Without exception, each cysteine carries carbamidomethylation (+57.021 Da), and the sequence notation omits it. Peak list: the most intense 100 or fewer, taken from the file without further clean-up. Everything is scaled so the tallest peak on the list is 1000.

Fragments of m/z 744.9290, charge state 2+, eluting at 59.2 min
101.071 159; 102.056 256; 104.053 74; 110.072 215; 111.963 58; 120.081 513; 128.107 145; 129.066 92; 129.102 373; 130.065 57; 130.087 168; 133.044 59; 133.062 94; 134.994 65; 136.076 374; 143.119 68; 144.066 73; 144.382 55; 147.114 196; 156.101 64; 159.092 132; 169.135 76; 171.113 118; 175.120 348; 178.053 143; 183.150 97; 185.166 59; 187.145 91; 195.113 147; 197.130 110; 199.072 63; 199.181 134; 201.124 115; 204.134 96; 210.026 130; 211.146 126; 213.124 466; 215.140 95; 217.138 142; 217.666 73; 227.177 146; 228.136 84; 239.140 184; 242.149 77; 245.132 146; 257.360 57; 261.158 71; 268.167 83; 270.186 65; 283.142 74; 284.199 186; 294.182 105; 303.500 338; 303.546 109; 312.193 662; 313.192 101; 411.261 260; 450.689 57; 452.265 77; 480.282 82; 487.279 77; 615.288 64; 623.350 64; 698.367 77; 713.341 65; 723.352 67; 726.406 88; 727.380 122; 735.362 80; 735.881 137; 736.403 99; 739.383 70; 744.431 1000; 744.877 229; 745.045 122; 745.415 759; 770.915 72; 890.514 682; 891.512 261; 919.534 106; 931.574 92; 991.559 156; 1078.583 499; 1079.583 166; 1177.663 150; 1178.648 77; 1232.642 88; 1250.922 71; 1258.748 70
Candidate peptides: {"(ac)-LGVVSTPAVAYLTR": 0.85, "none of these": 0.15}
Monoisotopic mass: 1487.8348 Da; Explained intensity: 36%; Bonds covered: 8 of 13; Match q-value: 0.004
Fragment ions: 128.107 -> a1; 136.076 -> imm(Y); 156.101 -> b1; 175.120 -> y1; 195.113 -> b2-H2O; 213.124 -> b2; 242.149 -> int(AVA); 268.167 -> int(PAV); 284.199 -> a3; 294.182 -> b3-H2O; 312.193 -> b3; 411.261 -> b4; 480.282 -> b5-H2O; 487.279 -> y9-H2O++; 623.350 -> y5; 736.403 -> precursor-NH3++; 890.514 -> y8; 891.512 -> y8 isotope; 919.534 -> b10-H2O; 991.559 -> y9; 1078.583 -> y10; 1079.583 -> y10 isotope; 1177.663 -> y11

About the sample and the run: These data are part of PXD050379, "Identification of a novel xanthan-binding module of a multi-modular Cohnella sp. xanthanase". The sample under study is from Cohnella sp. A xanthan-degrading Cohnella sp. isolate from spoiled food thickener was grown on LB, glucose mineral medium or xanthan mineral medium. Culture supernatant secretomes (three biological replicates per medium) were compared by label-free proteomics to find xanthan-induced enzymes, leading to the xanthanase CspXan9 and its novel CBM66 xanthan-binding module. Recorded for this sample: strain: 56 VKM B-36720; genome: JAZDQE000000000; material: culture supernatant (secretome); extract: in-gel tryptic digest. Digestion of the proteins employed trypsin. Instrument: Q Exactive HF (fragmentation by HCD).